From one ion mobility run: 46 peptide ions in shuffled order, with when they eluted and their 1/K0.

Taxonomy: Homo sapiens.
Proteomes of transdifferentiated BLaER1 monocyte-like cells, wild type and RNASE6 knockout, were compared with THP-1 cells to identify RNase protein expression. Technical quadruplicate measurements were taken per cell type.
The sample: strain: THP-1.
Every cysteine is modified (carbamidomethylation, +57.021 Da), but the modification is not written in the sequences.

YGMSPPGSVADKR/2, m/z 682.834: 19.3 min, 1/K0 0.951
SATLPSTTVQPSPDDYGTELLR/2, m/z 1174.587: 70.7 min, 1/K0 1.252
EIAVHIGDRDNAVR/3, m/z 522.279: 23.5 min, 1/K0 0.823
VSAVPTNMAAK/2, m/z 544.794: 20.3 min, 1/K0 0.851
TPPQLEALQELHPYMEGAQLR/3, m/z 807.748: 78.1 min, 1/K0 0.982
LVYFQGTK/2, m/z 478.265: 30.2 min, 1/K0 0.807
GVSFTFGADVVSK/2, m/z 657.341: 66.4 min, 1/K0 0.940
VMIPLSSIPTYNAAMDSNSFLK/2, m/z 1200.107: 86.9 min, 1/K0 1.279
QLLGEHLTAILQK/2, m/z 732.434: 63.2 min, 1/K0 1.010
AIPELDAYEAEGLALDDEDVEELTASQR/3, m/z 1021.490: 86.9 min, 1/K0 1.057
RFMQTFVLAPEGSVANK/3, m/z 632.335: 60.5 min, 1/K0 0.886
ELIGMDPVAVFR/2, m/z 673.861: 81.7 min, 1/K0 0.949
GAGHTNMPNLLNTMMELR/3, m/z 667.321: 80.1 min, 1/K0 0.845
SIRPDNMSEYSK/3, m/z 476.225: 17.1 min, 1/K0 0.806
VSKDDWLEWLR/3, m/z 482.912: 77.7 min, 1/K0 0.774
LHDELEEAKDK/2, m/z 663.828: 7.9 min, 1/K0 0.978
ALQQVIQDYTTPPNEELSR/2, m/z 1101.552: 70.6 min, 1/K0 1.193
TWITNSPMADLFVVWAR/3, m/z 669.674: 95.1 min, 1/K0 0.933
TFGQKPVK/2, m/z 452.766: 6.3 min, 1/K0 0.776
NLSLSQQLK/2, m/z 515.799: 32.6 min, 1/K0 0.862
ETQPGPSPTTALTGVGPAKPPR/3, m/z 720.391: 42.9 min, 1/K0 0.968
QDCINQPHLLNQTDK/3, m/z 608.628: 28.8 min, 1/K0 0.839
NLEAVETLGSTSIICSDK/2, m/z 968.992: 78.4 min, 1/K0 1.250
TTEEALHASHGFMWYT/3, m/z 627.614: 62.0 min, 1/K0 0.813
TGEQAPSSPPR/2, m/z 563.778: 7.9 min, 1/K0 0.853
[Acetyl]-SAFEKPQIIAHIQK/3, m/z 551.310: 52.3 min, 1/K0 0.835
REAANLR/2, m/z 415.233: 19.0 min, 1/K0 0.743
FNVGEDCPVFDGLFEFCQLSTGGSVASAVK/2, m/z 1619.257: 92.9 min, 1/K0 1.476
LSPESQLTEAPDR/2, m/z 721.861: 33.6 min, 1/K0 0.945
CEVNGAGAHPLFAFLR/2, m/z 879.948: 70.7 min, 1/K0 1.134
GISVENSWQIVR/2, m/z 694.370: 64.2 min, 1/K0 0.955
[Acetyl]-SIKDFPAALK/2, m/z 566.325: 41.1 min, 1/K0 0.917
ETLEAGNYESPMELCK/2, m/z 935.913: 56.3 min, 1/K0 1.093
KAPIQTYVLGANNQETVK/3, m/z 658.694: 40.2 min, 1/K0 0.868
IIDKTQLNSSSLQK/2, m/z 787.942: 23.4 min, 1/K0 1.043
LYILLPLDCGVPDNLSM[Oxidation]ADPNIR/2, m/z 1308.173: 89.0 min, 1/K0 1.326
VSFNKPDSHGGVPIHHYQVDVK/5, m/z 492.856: 31.6 min, 1/K0 0.845
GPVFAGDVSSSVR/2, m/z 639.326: 38.8 min, 1/K0 0.931
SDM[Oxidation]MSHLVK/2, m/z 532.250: 11.0 min, 1/K0 0.878
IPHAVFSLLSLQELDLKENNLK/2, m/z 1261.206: 83.5 min, 1/K0 1.464
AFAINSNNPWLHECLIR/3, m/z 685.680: 74.1 min, 1/K0 0.901
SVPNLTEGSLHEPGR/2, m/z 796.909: 36.3 min, 1/K0 1.050
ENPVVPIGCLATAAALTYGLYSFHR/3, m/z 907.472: 92.2 min, 1/K0 1.143
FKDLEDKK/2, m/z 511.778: 5.9 min, 1/K0 0.850
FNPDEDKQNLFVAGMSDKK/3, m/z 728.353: 44.2 min, 1/K0 0.961
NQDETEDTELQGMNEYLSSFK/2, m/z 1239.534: 80.7 min, 1/K0 1.268